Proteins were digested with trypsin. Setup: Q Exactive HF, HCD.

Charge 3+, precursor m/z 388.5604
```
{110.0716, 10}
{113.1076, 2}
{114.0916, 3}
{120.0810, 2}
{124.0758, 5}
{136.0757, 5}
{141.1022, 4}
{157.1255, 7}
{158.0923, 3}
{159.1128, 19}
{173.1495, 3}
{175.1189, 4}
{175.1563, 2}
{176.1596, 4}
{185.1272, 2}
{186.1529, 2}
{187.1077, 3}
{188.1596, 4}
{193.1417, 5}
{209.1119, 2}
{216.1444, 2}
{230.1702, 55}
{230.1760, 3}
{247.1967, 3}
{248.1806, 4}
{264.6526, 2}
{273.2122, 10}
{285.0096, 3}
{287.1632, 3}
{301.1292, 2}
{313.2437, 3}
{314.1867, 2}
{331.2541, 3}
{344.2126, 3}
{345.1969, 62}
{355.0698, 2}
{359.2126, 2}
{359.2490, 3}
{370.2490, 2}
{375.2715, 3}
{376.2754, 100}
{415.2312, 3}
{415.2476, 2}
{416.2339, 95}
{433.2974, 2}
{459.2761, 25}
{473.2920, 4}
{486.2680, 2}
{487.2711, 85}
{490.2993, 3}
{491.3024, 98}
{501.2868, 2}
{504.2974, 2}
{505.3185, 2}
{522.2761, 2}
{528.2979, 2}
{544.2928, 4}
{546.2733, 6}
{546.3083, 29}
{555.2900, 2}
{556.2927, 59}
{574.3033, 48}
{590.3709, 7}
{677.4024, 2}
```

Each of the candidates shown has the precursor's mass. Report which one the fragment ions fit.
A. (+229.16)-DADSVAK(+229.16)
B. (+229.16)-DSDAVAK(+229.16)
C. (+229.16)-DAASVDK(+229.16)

C

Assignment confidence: 99%
Annotation: SV-CO internal (159.11) | SV internal (187.11) | cleaved tag (230.17) | b1 (345.20) | y1-NH3 (359.25) | y1 (376.28) | b2 (416.23) | a3 (459.28) | y2-H2O (473.29) | b3 (487.27) | y2 (491.30) | a4 (546.31) | b4-H2O (556.29) | b4 (574.30) | y3 (590.37) | y4 (677.40)